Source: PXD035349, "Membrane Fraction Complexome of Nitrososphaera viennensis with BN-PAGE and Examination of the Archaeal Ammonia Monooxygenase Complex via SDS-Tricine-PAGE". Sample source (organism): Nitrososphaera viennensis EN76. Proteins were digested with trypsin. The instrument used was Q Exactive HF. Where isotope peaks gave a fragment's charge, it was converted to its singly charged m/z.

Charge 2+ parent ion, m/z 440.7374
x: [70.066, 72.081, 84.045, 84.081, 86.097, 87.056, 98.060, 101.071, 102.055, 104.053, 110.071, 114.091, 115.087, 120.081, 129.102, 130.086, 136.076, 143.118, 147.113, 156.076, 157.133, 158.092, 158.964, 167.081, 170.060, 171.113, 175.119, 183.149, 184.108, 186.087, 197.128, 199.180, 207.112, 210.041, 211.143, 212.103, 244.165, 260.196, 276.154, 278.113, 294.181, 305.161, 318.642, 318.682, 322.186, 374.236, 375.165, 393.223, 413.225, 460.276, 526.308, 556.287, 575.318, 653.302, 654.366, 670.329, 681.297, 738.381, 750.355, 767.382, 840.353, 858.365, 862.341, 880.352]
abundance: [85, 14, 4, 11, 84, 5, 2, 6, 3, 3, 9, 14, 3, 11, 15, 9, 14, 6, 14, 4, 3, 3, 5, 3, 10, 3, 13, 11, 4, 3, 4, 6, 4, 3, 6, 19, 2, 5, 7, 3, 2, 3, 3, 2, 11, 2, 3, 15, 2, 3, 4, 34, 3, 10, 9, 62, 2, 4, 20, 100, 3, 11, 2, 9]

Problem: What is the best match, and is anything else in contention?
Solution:
#1 LPNYAFR - near certain, 99%

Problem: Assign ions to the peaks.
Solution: imm. P 70.066, imm. L/I 86.097, imm. N 87.056, imm. F 120.081, imm. Y 136.076, y(1)-17 158.092, y(1) 175.119, a(2) 183.149, internal-PN-28 184.108, b(2) 211.143, internal-PN 212.103, internal-NY 278.113, y(2)-17 305.161, y(2) 322.186, internal-PNY 375.165, y(3) 393.223, y(4) 556.287, y(5)-17 653.302, y(5) 670.329, y(6)-17 750.355, y(6) 767.382

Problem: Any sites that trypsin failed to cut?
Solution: None.

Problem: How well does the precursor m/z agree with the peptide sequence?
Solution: The theoretical m/z is 440.7374, which gives an error of 0.0 ppm.